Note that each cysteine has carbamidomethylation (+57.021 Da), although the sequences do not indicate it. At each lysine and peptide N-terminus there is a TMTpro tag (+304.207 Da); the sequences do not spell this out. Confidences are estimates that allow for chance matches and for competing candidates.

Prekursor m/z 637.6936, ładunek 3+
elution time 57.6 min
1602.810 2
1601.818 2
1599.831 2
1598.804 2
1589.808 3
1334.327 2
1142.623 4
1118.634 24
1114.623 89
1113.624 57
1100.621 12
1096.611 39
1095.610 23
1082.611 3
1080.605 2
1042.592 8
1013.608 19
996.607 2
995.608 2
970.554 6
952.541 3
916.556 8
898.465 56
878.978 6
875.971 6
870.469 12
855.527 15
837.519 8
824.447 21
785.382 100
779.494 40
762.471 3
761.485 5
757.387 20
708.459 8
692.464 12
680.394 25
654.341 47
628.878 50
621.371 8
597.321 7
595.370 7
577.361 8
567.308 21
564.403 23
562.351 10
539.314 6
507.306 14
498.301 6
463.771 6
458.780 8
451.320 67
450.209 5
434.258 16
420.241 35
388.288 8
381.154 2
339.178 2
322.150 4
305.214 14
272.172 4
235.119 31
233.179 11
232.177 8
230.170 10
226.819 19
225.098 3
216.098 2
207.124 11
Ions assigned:
305.214 → tag ion
322.150 → int. PHS
434.258 → b(1)
450.209 → int. PHSQ
451.320 → y(1)
458.780 → y(5)²⁺
498.301 → y(6)-H2O²⁺
507.306 → y(6)²⁺
564.403 → y(2)
597.321 → b(2)
654.341 → b(3)
692.464 → y(3)
757.387 → a(4)
761.485 → y(4)-H2O
762.471 → y(4)-NH3
779.494 → y(4)
785.382 → b(4)
870.469 → a(5)
898.465 → b(5)
916.556 → y(5)
1013.608 → y(6)
Matches:
1. EYGMIPHSQIK (confidence 99%)
Molecular formula: C74[13C]14H141N17[15N]4O23S
Precursor error: +0.5 ppm
Share of listed intensity explained: 44%
Backbone bonds with an ion: 10 of 10
Organism: Bdellovibrio bacteriovorus
Observed mass: 1910.059 Da
Cleavage: one end was not made by the enzyme
Residues whose order the peaks leave open: none

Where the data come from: Protease: trypsin. Acquired on Orbitrap Fusion Lumos.